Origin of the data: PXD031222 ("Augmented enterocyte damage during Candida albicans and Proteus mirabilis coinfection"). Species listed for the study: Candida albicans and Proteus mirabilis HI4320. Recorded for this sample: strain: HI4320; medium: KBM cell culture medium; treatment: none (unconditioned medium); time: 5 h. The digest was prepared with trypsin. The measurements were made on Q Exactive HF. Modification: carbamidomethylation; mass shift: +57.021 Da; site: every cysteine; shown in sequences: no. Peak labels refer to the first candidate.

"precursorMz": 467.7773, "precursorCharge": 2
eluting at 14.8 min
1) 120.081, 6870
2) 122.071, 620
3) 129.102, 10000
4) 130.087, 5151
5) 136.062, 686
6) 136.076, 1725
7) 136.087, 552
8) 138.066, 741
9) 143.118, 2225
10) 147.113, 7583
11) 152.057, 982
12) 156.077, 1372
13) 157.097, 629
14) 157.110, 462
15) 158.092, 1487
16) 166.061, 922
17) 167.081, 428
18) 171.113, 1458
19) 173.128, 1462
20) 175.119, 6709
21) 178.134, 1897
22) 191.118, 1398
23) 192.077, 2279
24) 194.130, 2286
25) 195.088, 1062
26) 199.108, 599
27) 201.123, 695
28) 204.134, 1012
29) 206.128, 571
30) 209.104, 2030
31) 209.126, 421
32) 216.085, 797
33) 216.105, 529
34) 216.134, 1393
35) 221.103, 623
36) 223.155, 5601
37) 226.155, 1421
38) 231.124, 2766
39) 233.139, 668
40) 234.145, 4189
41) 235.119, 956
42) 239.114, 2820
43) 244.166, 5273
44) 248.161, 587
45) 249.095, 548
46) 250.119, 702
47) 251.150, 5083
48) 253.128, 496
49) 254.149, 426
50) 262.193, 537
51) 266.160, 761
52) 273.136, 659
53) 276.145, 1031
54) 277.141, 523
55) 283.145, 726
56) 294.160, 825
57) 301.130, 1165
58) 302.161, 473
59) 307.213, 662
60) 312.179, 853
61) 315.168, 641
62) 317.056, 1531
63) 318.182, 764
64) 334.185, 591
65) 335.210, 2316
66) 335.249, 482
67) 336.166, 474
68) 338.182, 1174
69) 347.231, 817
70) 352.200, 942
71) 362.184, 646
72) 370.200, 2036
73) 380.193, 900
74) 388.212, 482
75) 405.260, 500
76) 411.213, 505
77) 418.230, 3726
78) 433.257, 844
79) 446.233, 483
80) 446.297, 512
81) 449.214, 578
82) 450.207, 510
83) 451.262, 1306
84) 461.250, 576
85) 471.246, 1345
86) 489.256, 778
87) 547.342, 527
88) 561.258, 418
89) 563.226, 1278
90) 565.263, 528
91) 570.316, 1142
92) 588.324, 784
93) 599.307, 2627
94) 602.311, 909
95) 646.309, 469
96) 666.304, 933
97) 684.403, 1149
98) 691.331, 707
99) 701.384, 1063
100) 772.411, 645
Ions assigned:
y1-H2O 129.102
y1-NH3 130.087
y1 147.113
y2-H2O 216.134
a2 223.155
b2-H2O 233.139
y2 234.145
b2 251.150
int. LHT-H2O 334.185
int. HTV 338.182
y3 347.231
int. LHT 352.200
b3-H2O 370.200
b3 388.212
y4 446.297
b4-H2O 471.246
b4 489.256
y5 547.342
b5-H2O 570.316
b5 588.324
y6 684.403
Possible sequences:
* HLHTVISK (0.99)
Mods: none
Chemical formula: C42H71N13O11
Calculated monoisotopic mass: 933.5396 Da
Matched intensity: 35%
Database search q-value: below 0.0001
From protein: Lipopolysaccharide core biosynthesis glycosyl transferase (PMI3172, B4F128)
Residues: 320-327
Neutral mass: 933.540 Da
Order not shown by the fragments: H1-L2